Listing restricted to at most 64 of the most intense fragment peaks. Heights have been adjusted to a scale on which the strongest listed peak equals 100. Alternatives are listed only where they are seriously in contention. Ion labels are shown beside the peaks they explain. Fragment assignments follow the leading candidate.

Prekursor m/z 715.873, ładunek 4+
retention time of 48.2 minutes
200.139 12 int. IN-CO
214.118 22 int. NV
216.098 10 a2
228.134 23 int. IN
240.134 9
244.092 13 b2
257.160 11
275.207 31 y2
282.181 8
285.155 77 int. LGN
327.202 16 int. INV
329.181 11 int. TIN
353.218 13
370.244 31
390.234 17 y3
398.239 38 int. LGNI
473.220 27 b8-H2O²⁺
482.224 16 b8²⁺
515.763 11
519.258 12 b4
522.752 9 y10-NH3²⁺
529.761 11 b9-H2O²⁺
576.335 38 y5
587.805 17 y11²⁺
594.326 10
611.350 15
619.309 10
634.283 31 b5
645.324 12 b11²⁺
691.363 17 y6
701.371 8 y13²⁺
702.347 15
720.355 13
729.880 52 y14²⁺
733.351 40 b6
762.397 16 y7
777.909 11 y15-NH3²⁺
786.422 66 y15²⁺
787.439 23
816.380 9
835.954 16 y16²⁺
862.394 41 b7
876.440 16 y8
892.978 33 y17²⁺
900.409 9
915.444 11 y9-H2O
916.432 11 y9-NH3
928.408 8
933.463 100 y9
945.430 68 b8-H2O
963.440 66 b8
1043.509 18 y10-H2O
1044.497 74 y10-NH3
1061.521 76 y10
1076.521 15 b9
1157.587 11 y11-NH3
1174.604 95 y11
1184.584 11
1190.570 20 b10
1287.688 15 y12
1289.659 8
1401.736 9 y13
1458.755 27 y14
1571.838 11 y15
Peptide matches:
1) NEKFDVETINVLGNIIQGNADSVDKK (confidence 0.99)
PTMs: none
Bonds covered: 21 of 25
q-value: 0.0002
Source protein: Larval serum protein 2 (Lsp2, Q24388)
Organism: Drosophila melanogaster
Observed mass: 2859.463 Da

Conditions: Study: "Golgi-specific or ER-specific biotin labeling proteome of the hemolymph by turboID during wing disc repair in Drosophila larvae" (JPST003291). Organism: Drosophila melanogaster. Larval hemolymph was collected; biotinylated proteins were captured on NeutrAvidin beads, trypsin-digested and desalted on SDB tips. Peptides ran on EASY-nLC 1200 with a C18 nano column and Q Exactive in data-dependent mode, with label-free quantification. Recorded for this sample: material: larval hemolymph; genotype: fat body Mgat2-V5-TurboID (Golgi-targeted); treatment: wing disc ablation. The protease here was trypsin. Setup: Q Exactive, HCD.